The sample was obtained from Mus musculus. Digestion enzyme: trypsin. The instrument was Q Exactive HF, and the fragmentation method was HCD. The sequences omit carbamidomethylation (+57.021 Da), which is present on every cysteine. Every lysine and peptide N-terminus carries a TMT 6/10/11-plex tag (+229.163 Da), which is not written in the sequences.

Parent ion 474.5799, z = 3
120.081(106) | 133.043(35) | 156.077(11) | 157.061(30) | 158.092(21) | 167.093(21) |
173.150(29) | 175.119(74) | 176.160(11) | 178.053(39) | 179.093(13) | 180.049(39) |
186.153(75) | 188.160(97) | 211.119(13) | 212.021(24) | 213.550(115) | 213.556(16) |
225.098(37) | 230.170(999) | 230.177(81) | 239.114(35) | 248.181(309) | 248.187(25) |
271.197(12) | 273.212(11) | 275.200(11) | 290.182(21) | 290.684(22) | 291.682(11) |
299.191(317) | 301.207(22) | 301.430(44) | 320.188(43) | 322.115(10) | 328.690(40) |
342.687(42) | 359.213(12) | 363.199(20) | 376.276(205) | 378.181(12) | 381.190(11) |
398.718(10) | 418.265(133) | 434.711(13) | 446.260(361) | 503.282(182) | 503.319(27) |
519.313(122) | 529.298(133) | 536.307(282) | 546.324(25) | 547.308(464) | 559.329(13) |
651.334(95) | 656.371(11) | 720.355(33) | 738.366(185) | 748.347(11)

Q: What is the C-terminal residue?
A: Lysine, K.

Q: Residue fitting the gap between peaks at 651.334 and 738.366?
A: For a gap of 87.032, the match is serine (S), with residue mass 87.032.

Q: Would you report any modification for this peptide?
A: Yes, this peptide has dehydration on S1.

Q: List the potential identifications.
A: S[Dehydrated]FTHSDCK (0.90)

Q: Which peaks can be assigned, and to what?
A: 376.276 y1 | 536.307 y2 | 651.334 y3 | 738.366 y4 | 299.191 b1 | 446.260 b2 | 547.308 b3 | 342.687 b4++ | 720.355 y4-H2O | 529.298 b3-H2O | 434.711 b6-H2O++ | 271.197 a1 | 418.265 a2 | 519.313 a3 | 211.119 internal-TH-CO | 225.098 internal-HS | 239.114 internal-TH | 120.081 imm F | 133.043 imm C(cam) | 230.170 tag ion

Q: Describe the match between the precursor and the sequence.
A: Error +0.3 ppm vs. calculated m/z 474.5798.

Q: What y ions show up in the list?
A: y1, y2, y3 and y4.

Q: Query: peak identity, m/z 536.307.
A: m/z 536.307: y2, the last 2 residues (CK), charge 1+.

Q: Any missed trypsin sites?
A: No.